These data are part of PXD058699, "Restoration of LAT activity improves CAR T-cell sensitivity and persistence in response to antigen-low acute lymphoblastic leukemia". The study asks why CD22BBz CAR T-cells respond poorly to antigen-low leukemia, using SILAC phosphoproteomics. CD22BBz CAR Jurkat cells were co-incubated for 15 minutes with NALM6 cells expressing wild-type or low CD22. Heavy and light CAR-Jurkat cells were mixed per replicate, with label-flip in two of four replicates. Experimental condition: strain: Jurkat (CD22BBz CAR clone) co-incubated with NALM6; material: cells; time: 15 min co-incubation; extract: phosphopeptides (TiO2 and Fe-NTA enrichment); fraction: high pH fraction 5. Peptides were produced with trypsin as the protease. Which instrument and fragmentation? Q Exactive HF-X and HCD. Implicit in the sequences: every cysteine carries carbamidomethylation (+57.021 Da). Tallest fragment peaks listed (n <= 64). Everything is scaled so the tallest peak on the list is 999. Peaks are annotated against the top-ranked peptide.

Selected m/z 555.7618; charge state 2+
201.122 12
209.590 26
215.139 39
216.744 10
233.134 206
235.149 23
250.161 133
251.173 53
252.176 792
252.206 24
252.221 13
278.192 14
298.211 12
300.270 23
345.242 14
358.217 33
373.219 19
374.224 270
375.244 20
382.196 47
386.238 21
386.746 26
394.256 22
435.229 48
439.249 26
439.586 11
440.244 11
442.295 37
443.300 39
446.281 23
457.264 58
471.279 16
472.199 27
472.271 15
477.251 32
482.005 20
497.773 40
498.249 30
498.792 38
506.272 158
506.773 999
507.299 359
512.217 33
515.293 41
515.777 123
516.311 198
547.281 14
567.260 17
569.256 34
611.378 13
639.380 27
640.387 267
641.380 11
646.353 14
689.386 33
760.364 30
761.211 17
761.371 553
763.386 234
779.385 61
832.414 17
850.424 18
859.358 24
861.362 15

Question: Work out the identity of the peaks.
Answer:
mz,ion
252.176,y2 +AR(+6)
498.249,y4 +MD
861.362,y7 +PVS(ph)
250.161,b2 +SR(+6)
446.281,b4 +PV
235.149,y2-NH3
567.260,y5-H3PO4
763.386,y7-H3PO4
382.196,y7-H3PO4++
233.134,b2-NH3
761.371,b7-H3PO4
832.414,b8-H3PO4
506.773,precursor-H3PO4++

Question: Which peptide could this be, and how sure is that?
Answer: SR(+6)PVS(ph)MDAR(+6) (prob. 0.99)

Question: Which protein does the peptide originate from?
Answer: Serine/threonine-protein kinase 10 (STK10, O94804), residues 413 to 421.

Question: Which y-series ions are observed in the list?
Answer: y2, y4 and y7.